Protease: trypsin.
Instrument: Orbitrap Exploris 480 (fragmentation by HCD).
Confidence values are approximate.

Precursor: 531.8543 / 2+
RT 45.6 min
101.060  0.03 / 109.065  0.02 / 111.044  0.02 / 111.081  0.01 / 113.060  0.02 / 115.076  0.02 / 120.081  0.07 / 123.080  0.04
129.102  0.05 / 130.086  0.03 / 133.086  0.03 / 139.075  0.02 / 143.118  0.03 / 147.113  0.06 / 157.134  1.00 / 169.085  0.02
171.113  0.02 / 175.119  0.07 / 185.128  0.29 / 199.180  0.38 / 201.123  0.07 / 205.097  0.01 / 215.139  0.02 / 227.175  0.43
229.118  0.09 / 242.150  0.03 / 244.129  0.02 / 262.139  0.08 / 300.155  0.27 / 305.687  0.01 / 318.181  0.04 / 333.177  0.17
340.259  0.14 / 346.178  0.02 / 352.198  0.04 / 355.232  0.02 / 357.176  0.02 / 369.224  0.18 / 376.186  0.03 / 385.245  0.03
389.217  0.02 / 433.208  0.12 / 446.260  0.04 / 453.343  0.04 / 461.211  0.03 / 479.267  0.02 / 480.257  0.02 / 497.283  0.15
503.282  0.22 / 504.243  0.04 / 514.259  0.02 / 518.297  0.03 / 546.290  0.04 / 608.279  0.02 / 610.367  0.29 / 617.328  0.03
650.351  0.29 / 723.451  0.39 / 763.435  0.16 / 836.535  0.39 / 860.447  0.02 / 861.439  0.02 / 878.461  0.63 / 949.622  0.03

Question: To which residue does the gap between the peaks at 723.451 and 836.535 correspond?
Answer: Peak-to-peak difference 113.084; matches leucine or isoleucine (L/I), residue mass 113.084.

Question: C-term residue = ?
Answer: R (arginine).

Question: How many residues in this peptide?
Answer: Length: 9 residues.

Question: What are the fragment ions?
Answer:
175.119 y1
199.180 a2
227.175 b2
305.687 y5 2+
340.259 b3
352.198 y3-NH3
355.232 int(LIQ)
369.224 y3
453.343 b4
480.257 y4-NH3
497.283 y4
610.367 y5
723.451 y6
836.535 y7
949.622 y8

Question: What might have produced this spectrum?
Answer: LLILIQPPR, probability 99%

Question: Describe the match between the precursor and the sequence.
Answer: Error -1.9 ppm vs. calculated m/z 531.8553.